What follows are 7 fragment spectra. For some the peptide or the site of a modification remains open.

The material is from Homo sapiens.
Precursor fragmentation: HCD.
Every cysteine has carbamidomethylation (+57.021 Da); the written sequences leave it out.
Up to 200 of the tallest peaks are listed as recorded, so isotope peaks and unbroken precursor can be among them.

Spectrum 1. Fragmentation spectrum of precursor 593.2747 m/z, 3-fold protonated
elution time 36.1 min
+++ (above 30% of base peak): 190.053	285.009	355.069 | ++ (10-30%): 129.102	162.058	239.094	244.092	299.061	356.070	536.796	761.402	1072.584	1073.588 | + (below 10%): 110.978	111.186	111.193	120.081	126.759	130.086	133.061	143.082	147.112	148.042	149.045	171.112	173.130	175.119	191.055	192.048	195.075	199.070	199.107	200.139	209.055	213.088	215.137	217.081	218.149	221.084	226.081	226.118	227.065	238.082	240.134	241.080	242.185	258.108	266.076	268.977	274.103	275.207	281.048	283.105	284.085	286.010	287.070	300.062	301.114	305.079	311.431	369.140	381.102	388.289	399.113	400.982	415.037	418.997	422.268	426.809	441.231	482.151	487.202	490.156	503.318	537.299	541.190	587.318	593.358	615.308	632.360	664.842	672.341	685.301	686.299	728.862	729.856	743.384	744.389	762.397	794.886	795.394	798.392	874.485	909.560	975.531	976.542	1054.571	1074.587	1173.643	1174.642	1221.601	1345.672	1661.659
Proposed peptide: (+42.01)-M(+15.99)DQGDTPTLEEDLKK 0.99
Cleavages seen: 14 of 14 | Observed mass: 1776.802 Da
Ions assigned: 147.112 is y1; 275.207 is y2; 388.289 is y3; 503.318 is y4; 632.360 is y5; 761.402 is y6; 874.485 is y7; 975.531 is y8; 1072.584 is y9; 536.796 is y9++; 1173.643 is y10; 587.318 is y10++; 1345.672 is y12; 794.886 is y14++; 190.053 is b1; 305.079 is b2; 490.156 is b4; 129.102 is y1-H2O; 130.086 is y1-NH3; 743.384 is y6-H2O; 1054.571 is y9-H2O; 728.862 is y13-NH3++; 241.080 is b2-CH4SO; 287.070 is b2-H2O; 369.140 is b3-CH4SO; 541.190 is b5-CH4SO; 162.058 is a1; 274.103 is int GDT; 301.114 is int DQG; 441.231 is int PTLE; 487.202 is int LEED; 685.301 is int PTLEED; 191.055 is b1 iso1; 537.299 is y9++ iso1; 686.299 is int PTLEED iso1; 744.389 is y6-H2O iso1; 795.394 is y14++ iso1; 976.542 is y8 iso1; 1073.588 is y9 iso1; 1074.587 is y9 iso2; 1174.642 is y10 iso1

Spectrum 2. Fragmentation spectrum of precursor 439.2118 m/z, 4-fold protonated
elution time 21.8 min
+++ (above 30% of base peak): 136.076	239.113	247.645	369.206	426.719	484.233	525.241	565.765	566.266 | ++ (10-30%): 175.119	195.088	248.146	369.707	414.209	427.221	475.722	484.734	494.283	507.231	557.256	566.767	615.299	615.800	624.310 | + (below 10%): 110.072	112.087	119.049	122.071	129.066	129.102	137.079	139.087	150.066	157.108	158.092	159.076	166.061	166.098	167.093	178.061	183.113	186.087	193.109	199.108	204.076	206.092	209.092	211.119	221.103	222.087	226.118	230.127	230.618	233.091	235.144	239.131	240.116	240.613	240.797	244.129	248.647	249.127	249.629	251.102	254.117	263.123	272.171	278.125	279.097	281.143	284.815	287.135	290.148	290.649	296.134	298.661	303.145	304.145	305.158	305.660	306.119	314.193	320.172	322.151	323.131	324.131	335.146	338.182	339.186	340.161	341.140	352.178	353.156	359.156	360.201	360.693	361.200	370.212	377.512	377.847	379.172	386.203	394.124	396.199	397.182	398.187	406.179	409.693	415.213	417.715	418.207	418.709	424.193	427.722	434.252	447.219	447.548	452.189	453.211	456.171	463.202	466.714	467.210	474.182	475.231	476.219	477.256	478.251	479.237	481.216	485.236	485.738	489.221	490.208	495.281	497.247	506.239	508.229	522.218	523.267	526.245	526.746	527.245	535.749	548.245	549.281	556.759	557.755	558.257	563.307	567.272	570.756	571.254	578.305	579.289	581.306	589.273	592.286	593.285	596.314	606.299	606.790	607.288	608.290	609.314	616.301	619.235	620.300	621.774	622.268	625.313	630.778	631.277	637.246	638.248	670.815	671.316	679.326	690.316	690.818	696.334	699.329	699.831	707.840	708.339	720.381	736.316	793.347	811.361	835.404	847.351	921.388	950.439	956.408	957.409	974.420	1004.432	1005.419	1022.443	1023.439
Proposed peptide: THTGQVYDDKDYRR 0.99
Cleavages seen: 11 of 13 | Observed mass: 1752.818 Da
Ions assigned: 175.119 is y1; 494.283 is y3; 247.645 is y3++; 609.314 is y4; 305.158 is y4++; 369.206 is y5++; 426.719 is y6++; 284.815 is y6+++; 484.233 is y7++; 565.765 is y8++; 377.512 is y8+++; 615.299 is y9++; 679.326 is y10++; 707.840 is y11++; 239.113 is b2; 340.161 is b3; 397.182 is b4; 525.241 is b5; 263.123 is b5++; 624.310 is b6; 630.778 is b11++; 157.108 is y1-H2O; 158.092 is y1-NH3; 314.193 is y2-NH3; 477.256 is y3-NH3; 239.131 is y3-NH3++; 592.286 is y4-NH3; 720.381 is y5-NH3; 360.201 is y5-H2O++; 360.693 is y5-NH3++; 835.404 is y6-NH3; 417.715 is y6-H2O++; 418.207 is y6-NH3++; 950.439 is y7-NH3; 475.231 is y7-H2O++; 475.722 is y7-NH3++; 556.759 is y8-H2O++; 557.256 is y8-NH3++; 606.790 is y9-NH3++; 670.815 is y10-NH3++; 699.329 is y11-NH3++; 221.103 is b2-H2O; 322.151 is b3-H2O; 379.172 is b4-H2O; 507.231 is b5-H2O; 254.117 is b5-H2O++; 606.299 is b6-H2O; 607.288 is b6-NH3; 621.774 is b11-H2O++; 211.119 is a2; 497.247 is a5; 596.314 is a6; 159.076 is int TG; 186.087 is int GQ; 244.129 is int DK; 251.102 is int YD-CO; 278.125 is int HTG-H2O; 279.097 is int YD; 287.135 is int TGQ; 296.134 is int HTG; 320.172 is int YR; 359.156 is int DDK; 386.203 is int TGQV; 394.124 is int YDD; 424.193 is int HTGQ; 474.182 is int DDKD; 522.218 is int YDDK; 110.072 is immonium H; 112.087 is immonium R-NH3; 136.076 is immonium Y; 137.079 is immonium Y iso1; 240.116 is b2 iso1; 248.146 is y3++ iso1; 248.647 is y3++ iso2; 305.660 is y4++ iso1; 369.707 is y5++ iso1; 370.212 is y5++ iso2; 377.847 is y8+++ iso1; 398.187 is b4 iso1; 418.709 is y6-NH3++ iso1; 427.221 is y6++ iso1; 427.722 is y6++ iso2; 476.219 is y7-NH3++ iso1; 484.734 is y7++ iso1; 485.236 is y7++ iso2; 485.738 is y7++ iso3; 526.245 is b5 iso1; 527.245 is b5 iso2; 557.755 is y8-NH3++ iso1; 558.257 is y8-NH3++ iso2; 566.266 is y8++ iso1; 566.767 is y8++ iso2; 567.272 is y8++ iso3; 593.285 is y4-NH3 iso1; 608.290 is b6-NH3 iso1; 615.800 is y9++ iso1; 616.301 is y9++ iso2; 625.313 is b6 iso1; 631.277 is b11++ iso1; 671.316 is y10-NH3++ iso1; 699.831 is y11-NH3++ iso1; 708.339 is y11++ iso1

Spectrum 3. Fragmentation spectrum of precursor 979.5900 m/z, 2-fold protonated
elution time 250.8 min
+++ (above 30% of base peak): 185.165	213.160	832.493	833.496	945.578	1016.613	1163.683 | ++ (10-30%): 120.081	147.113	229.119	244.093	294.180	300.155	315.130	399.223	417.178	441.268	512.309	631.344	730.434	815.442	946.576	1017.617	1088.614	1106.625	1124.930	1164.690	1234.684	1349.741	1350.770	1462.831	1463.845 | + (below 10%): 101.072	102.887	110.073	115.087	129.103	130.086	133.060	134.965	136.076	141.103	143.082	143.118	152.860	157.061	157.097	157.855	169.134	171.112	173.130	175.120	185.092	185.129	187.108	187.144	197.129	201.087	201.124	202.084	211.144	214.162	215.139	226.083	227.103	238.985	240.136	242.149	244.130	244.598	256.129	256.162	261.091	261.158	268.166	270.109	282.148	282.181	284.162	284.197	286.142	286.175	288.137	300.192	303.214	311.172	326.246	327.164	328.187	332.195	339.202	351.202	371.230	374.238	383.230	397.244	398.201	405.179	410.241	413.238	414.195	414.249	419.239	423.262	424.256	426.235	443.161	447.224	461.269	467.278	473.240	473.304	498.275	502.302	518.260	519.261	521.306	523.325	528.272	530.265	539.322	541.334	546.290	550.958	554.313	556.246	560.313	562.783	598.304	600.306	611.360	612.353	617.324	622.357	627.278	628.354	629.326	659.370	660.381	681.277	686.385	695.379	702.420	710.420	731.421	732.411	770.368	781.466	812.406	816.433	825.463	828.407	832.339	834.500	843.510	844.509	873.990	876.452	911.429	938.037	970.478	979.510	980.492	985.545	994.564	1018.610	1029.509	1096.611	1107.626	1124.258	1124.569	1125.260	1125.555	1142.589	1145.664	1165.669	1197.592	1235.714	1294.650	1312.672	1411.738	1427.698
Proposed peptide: (+42.01)-IKLVLDAFALPLTNLFK 0.75; alternatively IK(+42.01)LVLDAFALPLTNLFK 0.25
Positional isomers that this scan does not fully resolve.
Observed mass: 1957.165 Da
Ions assigned for the leading candidate: 147.113 is y1; 294.180 is y2; 521.306 is y4; 622.357 is y5; 832.493 is y7; 945.578 is y8; 1016.613 is y9; 1163.683 is y10; 1349.741 is y12; 1462.831 is y13; 284.197 is b2; 129.103 is y1-H2O; 130.086 is y1-NH3; 1145.664 is y10-H2O; 282.181 is int ALP; 300.155 is int LDA; 326.246 is int LVL; 328.187 is int VLD; 332.195 is int FAL; 399.223 is int VLDA; 405.179 is int DAFA; 426.235 is int PLTN; 441.268 is int LVLD; 447.224 is int LDAF; 539.322 is int PLTNL; 686.385 is int PLTNLF; 120.081 is immonium F; 833.496 is y7 iso1; 834.500 is y7 iso2; 946.576 is y8 iso1; 1017.617 is y9 iso1; 1164.690 is y10 iso1; 1463.845 is y13 iso1

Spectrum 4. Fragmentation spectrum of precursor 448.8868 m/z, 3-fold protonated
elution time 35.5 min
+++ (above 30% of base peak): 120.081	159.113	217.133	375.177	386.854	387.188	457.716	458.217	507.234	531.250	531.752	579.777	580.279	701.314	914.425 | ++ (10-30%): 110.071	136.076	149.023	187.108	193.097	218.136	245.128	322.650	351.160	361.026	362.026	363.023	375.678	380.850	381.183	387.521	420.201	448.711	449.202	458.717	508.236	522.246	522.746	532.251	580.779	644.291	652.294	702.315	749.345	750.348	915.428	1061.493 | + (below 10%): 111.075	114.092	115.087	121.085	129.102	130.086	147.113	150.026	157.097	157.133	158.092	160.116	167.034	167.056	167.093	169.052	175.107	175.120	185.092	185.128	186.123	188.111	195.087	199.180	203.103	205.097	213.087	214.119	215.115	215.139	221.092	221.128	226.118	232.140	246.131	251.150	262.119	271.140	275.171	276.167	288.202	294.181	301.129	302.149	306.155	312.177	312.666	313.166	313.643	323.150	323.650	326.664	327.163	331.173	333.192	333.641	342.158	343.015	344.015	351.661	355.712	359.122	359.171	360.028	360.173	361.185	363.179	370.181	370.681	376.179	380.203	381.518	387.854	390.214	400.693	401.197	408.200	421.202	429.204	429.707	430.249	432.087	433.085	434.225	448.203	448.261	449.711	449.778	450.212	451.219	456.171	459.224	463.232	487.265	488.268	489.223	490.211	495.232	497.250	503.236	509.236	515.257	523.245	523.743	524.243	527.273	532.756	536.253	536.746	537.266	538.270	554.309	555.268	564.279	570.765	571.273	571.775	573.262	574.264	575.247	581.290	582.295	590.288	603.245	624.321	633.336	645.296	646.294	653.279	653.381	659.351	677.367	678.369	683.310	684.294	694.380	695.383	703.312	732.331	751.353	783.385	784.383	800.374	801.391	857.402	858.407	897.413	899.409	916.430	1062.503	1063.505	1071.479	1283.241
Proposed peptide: SVPFGGVGHSGMGR 0.99
Cleavages seen: 12 of 13 | Observed mass: 1343.639 Da
Ions assigned: 175.120 is y1; 232.140 is y2; 363.179 is y3; 420.201 is y4; 507.234 is y5; 644.291 is y6; 322.650 is y6++; 701.314 is y7; 351.160 is y7++; 800.374 is y8; 400.693 is y8++; 857.402 is y9; 429.204 is y9++; 914.425 is y10; 457.716 is y10++; 1061.493 is y11; 531.250 is y11++; 579.777 is y12++; 386.854 is y12+++; 187.108 is b2; 463.232 is b10++; 158.092 is y1-NH3; 215.115 is y2-NH3; 489.223 is y5-H2O; 490.211 is y5-NH3; 313.643 is y6-H2O++; 683.310 is y7-H2O; 342.158 is y7-H2O++; 522.246 is y11-H2O++; 159.113 is a2; 129.102 is int GV-CO; 157.097 is int GV; 167.093 is int GH-CO; 195.087 is int GH; 205.097 is int FG; 214.119 is int GGV; 217.133 is int PF-CO; 245.128 is int PF; 262.119 is int FGG; 271.140 is int GGVG; 302.149 is int PFG; 359.171 is int PFGG; 361.185 is int FGGV; 515.257 is int PFGGVG; 110.071 is immonium H; 120.081 is immonium F; 111.075 is immonium H iso1; 121.085 is immonium F iso1; 160.116 is a2 iso1; 188.111 is b2 iso1; 218.136 is int PF-CO iso1; 246.131 is int PF iso1; 323.150 is y6++ iso1; 323.650 is y6++ iso2; 351.661 is y7++ iso1; 360.173 is int PFGG iso1; 387.188 is y12+++ iso1; 387.521 is y12+++ iso2; 387.854 is y12+++ iso3; 401.197 is y8++ iso1; 421.202 is y4 iso1; 429.707 is y9++ iso1; 458.217 is y10++ iso1; 458.717 is y10++ iso2; 508.236 is y5 iso1; 509.236 is y5 iso2; 522.746 is y11-H2O++ iso1; 523.245 is y11-H2O++ iso2; 523.743 is y11-H2O++ iso3; 531.752 is y11++ iso1; 532.251 is y11++ iso2; 532.756 is y11++ iso3; 580.279 is y12++ iso1; 580.779 is y12++ iso2; 645.296 is y6 iso1; 646.294 is y6 iso2; 702.315 is y7 iso1; 703.312 is y7 iso2; 858.407 is y9 iso1; 915.428 is y10 iso1; 916.430 is y10 iso2; 1062.503 is y11 iso1; 1063.505 is y11 iso2

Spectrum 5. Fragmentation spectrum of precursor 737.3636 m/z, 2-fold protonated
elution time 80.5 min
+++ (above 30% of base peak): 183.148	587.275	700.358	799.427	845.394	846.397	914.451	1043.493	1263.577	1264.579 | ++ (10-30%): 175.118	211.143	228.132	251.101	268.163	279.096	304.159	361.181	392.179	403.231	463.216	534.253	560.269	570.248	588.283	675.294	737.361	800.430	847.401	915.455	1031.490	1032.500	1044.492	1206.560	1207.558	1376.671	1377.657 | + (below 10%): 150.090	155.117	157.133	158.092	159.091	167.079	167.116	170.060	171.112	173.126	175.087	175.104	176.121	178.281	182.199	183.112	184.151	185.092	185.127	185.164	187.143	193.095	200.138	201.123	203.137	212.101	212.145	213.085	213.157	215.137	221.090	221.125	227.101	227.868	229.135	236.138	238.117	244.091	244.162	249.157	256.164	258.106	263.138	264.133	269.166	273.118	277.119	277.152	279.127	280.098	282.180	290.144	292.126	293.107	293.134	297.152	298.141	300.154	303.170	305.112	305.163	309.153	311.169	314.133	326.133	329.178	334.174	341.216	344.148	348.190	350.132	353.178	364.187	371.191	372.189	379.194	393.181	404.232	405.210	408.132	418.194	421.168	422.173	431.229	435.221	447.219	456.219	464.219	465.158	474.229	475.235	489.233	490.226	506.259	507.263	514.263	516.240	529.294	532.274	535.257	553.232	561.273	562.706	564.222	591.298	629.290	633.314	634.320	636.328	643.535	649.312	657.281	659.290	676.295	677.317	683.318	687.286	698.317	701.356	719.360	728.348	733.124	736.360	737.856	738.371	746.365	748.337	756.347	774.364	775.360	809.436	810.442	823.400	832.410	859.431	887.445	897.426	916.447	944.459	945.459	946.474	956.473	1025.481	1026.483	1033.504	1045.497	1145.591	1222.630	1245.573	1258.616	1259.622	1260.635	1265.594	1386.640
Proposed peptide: PLGYEDVIPEADR 0.99
Cleavages seen: 12 of 12 | Observed mass: 1472.713 Da
Ions assigned: 175.118 is y1; 290.144 is y2; 361.181 is y3; 490.226 is y4; 587.275 is y5; 700.358 is y6; 799.427 is y7; 914.451 is y8; 1043.493 is y9; 1206.560 is y10; 1263.577 is y11; 1376.671 is y12; 211.143 is b2; 268.163 is b3; 431.229 is b4; 560.269 is b5; 675.294 is b6; 774.364 is b7; 887.445 is b8; 158.092 is y1-NH3; 273.118 is y2-NH3; 570.248 is y5-NH3; 897.426 is y8-NH3; 1025.481 is y9-H2O; 1245.573 is y11-H2O; 657.281 is b6-H2O; 756.347 is b7-H2O; 183.148 is a2; 403.231 is a4; 532.274 is a5; 746.365 is a7; 728.348 is parent-H2O++; 737.361 is parent++; 171.112 is int LG; 185.164 is int VI-CO; 193.095 is int GY-CO; 213.157 is int VI; 221.090 is int GY; 227.101 is int PE; 298.141 is int PEA; 334.174 is int LGY; 350.132 is int GYE; 463.216 is int LGYE; 465.158 is int GYED; 176.121 is y1 iso1; 184.151 is a2 iso1; 212.145 is b2 iso1; 269.166 is b3 iso1; 404.232 is a4 iso1; 464.219 is int LGYE iso1; 561.273 is b5 iso1; 588.283 is y5 iso1; 676.295 is b6 iso1; 701.356 is y6 iso1; 737.856 is parent++ iso1; 775.360 is b7 iso1; 800.430 is y7 iso1; 915.455 is y8 iso1; 1026.483 is y9-H2O iso1; 1044.492 is y9 iso1; 1045.497 is y9 iso2; 1207.558 is y10 iso1; 1264.579 is y11 iso1

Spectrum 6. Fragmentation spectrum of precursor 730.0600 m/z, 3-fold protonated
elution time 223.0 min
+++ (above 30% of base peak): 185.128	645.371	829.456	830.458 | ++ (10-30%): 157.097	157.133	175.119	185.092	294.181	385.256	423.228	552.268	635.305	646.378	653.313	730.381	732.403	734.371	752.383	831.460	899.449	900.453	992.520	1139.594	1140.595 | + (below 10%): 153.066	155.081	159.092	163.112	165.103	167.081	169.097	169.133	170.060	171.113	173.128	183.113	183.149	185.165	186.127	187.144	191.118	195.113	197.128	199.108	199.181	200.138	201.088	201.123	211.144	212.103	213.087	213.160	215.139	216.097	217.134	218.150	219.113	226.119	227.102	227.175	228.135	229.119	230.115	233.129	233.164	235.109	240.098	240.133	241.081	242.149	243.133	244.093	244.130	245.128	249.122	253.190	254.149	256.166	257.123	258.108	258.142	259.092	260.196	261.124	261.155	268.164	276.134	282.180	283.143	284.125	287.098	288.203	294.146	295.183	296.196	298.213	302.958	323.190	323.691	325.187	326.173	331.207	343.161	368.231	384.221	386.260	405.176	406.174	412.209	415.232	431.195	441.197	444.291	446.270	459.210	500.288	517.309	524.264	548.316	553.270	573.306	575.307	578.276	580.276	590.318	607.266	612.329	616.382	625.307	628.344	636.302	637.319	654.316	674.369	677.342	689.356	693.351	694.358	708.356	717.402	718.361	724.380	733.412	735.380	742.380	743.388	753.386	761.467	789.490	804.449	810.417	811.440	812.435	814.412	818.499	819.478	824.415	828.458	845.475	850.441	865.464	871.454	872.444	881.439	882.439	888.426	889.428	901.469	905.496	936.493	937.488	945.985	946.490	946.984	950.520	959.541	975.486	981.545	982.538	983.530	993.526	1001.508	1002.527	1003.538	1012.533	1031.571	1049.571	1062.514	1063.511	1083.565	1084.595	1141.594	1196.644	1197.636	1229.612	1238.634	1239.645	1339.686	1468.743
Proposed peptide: ALIPPVEETVFYPSPYPIR 0.99
Cleavages seen: 13 of 18 | Observed mass: 2187.158 Da
Ions assigned: 175.119 is y1; 288.203 is y2; 385.256 is y3; 548.316 is y4; 645.371 is y5; 323.190 is y5++; 732.403 is y6; 829.456 is y7; 415.232 is y7++; 992.520 is y8; 1139.594 is y9; 1468.743 is y12; 945.985 is y16++; 1002.527 is y17++; 185.128 is b2; 298.213 is b3; 950.520 is b9; 368.231 is y3-NH3; 628.344 is y5-NH3; 811.440 is y7-H2O; 812.435 is y7-NH3; 975.486 is y8-NH3; 1031.571 is b10-H2O; 157.133 is a2; 724.380 is parent-NH3+++; 157.097 is int PS-CO; 167.081 is int PS-H2O; 169.133 is int PV-CO; 173.128 is int TV-CO; 183.113 is int TV-H2O; 183.149 is int IP-CO; 185.092 is int PS; 195.113 is int PP; 197.128 is int PV; 199.181 is int LI-CO; 201.123 is int TV; 211.144 is int IP; 227.175 is int LI; 229.119 is int VE; 233.129 is int YP-CO; 241.081 is int EE-H2O; 259.092 is int EE; 261.124 is int YP; 294.181 is int PPV; 326.173 is int PVE; 459.210 is int VEET; 552.268 is int PPVEE; 653.313 is int PPVEET; 295.183 is int PPV iso1; 323.691 is y5++ iso1; 386.260 is y3 iso1; 553.270 is int PPVEE iso1; 646.378 is y5 iso1; 654.316 is int PPVEET iso1; 733.412 is y6 iso1; 830.458 is y7 iso1; 831.460 is y7 iso2; 946.490 is y16++ iso1; 946.984 is y16++ iso2; 993.526 is y8 iso1; 1140.595 is y9 iso1; 1141.594 is y9 iso2

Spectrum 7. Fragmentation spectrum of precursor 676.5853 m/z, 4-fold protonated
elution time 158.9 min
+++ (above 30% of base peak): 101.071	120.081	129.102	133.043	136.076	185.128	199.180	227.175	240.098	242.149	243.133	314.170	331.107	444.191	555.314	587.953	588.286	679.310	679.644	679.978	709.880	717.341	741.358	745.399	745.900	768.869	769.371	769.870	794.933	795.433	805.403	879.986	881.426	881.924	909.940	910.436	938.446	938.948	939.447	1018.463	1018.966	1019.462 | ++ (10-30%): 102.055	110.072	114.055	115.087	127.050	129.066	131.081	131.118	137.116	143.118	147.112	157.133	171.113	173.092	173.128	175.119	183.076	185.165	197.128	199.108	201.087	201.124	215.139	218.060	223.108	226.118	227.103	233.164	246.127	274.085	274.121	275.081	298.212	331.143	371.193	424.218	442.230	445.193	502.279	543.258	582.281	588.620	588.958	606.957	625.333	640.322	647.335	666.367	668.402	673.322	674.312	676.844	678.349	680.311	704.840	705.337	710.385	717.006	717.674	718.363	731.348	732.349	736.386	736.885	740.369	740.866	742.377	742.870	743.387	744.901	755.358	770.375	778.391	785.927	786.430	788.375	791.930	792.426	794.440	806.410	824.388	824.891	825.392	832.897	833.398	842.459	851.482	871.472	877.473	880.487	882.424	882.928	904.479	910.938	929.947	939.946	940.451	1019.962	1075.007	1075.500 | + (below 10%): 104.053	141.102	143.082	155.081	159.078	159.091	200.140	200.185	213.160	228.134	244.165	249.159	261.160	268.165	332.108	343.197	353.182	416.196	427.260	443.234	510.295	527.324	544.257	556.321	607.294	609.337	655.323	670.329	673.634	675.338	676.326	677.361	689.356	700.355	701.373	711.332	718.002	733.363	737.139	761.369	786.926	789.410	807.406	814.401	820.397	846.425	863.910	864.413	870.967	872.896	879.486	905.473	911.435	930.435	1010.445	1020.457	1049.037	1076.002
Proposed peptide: GALEALLCGGPQGACSEKVSATREEL 0.99
Cleavages seen: 15 of 25 | Observed mass: 2702.312 Da
Ions assigned: 647.335 is y5; 805.403 is y7; 904.479 is y8; 704.840 is y12++; 768.869 is y14++; 832.897 is y15++; 881.426 is y16++; 587.953 is y16+++; 909.940 is y17++; 606.957 is y17+++; 938.446 is y18++; 1018.463 is y19++; 679.310 is y19+++; 1075.007 is y20++; 717.006 is y20+++; 129.066 is b2; 242.149 is b3; 371.193 is b4; 442.230 is b5; 555.314 is b6; 668.402 is b7; 243.133 is y2-H2O; 700.355 is y6-H2O; 788.375 is y7-NH3; 731.348 is y13-H2O++; 824.388 is y15-NH3++; 353.182 is b4-H2O; 424.218 is b5-H2O; 101.071 is a2; 343.197 is a4; 275.081 is int CGG; 298.212 is int ALL; 314.170 is int ALE; 331.143 is int LCG; 102.055 is immonium E; 133.043 is immonium C(cam); 443.234 is b5 iso1; 556.321 is b6 iso1; 588.286 is y16+++ iso1; 588.620 is y16+++ iso2; 588.958 is y16+++ iso3; 607.294 is y17+++ iso1; 679.644 is y19+++ iso1; 679.978 is y19+++ iso2; 680.311 is y19+++ iso3; 705.337 is y12++ iso1; 717.341 is y20+++ iso1; 717.674 is y20+++ iso2; 769.371 is y14++ iso1; 769.870 is y14++ iso2; 770.375 is y14++ iso3; 806.410 is y7 iso1; 807.406 is y7 iso2; 824.891 is y15-NH3++ iso1; 825.392 is y15-NH3++ iso2; 833.398 is y15++ iso1; 881.924 is y16++ iso1; 882.424 is y16++ iso2; 882.928 is y16++ iso3; 910.436 is y17++ iso1; 910.938 is y17++ iso2; 911.435 is y17++ iso3; 938.948 is y18++ iso1; 939.447 is y18++ iso2; 939.946 is y18++ iso3; 1018.966 is y19++ iso1; 1019.462 is y19++ iso2; 1019.962 is y19++ iso3; 1075.500 is y20++ iso1; 1076.002 is y20++ iso2